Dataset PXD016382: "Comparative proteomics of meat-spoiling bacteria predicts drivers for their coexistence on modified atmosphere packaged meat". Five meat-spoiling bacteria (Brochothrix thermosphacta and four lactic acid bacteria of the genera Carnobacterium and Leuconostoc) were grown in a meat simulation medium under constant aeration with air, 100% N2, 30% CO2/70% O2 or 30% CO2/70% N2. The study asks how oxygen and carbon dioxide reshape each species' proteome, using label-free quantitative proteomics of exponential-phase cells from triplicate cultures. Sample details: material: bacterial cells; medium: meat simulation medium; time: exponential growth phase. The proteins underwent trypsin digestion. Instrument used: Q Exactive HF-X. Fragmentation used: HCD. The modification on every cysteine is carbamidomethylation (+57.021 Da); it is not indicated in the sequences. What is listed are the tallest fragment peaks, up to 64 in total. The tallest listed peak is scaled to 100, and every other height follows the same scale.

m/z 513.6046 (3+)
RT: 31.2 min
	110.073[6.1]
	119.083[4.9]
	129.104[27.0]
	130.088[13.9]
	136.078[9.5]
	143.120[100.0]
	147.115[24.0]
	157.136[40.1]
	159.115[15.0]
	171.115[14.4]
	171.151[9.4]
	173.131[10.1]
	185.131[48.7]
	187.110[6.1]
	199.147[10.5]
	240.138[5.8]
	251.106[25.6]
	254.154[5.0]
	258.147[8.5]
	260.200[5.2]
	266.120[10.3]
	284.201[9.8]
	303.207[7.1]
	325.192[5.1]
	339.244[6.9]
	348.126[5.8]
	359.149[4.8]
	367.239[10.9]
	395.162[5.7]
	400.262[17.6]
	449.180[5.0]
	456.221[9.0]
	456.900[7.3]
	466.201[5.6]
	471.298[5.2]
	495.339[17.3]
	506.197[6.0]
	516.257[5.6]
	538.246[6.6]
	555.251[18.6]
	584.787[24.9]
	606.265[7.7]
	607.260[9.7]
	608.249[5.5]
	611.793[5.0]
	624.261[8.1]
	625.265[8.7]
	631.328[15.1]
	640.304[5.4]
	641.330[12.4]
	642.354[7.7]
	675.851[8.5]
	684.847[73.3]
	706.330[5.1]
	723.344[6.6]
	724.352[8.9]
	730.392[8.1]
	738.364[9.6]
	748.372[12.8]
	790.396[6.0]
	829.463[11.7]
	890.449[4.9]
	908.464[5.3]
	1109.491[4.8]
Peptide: GISIHREDCPNIK [99%]
Matched intensity: 44%; Backbone bonds with an ion: 8 of 12; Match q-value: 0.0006; Protein match: GTP diphosphokinase (RAK27_05020, A0AAW9JR63); Protein positions: 623-635; Residues whose order the peaks leave open: G1-I2, R6-D8, P10-N11
Fragment annotation: H immonium (110.073), y1-H2O (129.104), y1-NH3 (130.088), a2 (143.120), y1 (147.115), b2 (171.115), b3-H2O (240.138), b3 (258.147), y2 (260.200), int(PNI) (325.192), y11+++ (456.900), y4 (471.298), y8++ (516.257), int(HRED) (538.246), y9++ (584.787), y5 (631.328), b11++ (640.304), y10++ (641.330), y11++ (684.847), b8 (908.464)